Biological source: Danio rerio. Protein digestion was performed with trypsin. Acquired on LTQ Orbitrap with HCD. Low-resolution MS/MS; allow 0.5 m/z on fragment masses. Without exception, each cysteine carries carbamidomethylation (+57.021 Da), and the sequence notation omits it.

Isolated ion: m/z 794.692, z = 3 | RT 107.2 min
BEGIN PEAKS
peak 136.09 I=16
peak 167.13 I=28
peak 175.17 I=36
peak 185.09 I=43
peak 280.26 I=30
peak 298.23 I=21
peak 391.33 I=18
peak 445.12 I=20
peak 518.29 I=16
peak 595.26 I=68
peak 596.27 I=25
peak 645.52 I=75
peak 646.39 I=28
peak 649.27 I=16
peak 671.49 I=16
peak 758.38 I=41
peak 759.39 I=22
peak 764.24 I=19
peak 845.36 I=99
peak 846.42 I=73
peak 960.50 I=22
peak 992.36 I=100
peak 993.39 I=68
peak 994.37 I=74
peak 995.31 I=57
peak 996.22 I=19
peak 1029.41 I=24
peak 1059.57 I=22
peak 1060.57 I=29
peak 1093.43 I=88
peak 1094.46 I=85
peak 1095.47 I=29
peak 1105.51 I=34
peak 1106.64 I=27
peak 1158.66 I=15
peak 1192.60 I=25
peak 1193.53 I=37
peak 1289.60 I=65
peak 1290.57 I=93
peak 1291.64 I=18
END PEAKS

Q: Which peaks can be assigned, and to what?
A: y1 +R at 175.17 | y3 +TD at 391.33 | y5 +GF at 595.26 | y5++ at 298.23 | y6 +Y at 758.38 | y7 +S at 845.36 | y8 +F at 992.36 | y9 +L at 1105.51 | y10 +S at 1192.60 | y11 +P at 1289.60 | y11++ at 645.52 | b4 at 518.29 | b5 +M at 649.27 | b6 +D at 764.24 | b8 +DD at 994.37 | b9 +V at 1093.43 | imm Y at 136.09 | y5 M+1 at 596.27 | y6 M+1 at 759.39 | y8 M+1 at 993.39 | b8 M+1 at 995.31 | y9 M+1 at 1106.64

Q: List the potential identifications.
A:
1. KM[+15.9949]EIMDDDVPSLFSYGFTDR - 0.90
2. KMEIM[+15.9949]DDDVPSLFSYGFTDR - 0.10

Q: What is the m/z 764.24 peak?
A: That's b6 at m/z 764.24, in other words the first 6 residues (KMEIMD), charge 1+.